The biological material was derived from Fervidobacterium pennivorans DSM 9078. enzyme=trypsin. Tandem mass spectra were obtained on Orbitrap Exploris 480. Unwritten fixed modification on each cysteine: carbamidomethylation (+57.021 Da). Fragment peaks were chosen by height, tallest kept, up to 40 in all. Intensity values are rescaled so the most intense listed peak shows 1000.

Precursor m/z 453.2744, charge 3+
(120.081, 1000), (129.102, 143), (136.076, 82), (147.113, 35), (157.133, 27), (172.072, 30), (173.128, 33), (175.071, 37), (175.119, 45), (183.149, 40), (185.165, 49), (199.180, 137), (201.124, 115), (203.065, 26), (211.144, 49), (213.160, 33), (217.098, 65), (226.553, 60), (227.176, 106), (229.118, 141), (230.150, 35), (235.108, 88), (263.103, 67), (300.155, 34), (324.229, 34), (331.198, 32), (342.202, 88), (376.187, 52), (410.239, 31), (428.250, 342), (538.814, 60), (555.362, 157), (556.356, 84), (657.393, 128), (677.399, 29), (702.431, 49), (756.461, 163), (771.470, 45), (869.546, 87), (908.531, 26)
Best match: FDLLIVTKPPSK [50%]; or FDLIIVTKPPSK [50%]
Observed mass: 1356.801 Da
Ions assigned (best match):
147.113	y1
331.198	y3
428.250	y4
657.393	y6
756.461	y7
869.546	y8
263.103	b2
376.187	b3
129.102	y1-H2O
410.239	y4-H2O
235.108	a2
173.128	internal VT-CO
185.165	internal IV-CO
199.180	internal LL-CO
201.124	internal VT
213.160	internal IV
227.176	internal LL
229.118	internal DL
230.150	internal TK
342.202	internal DLL
120.081	immonium F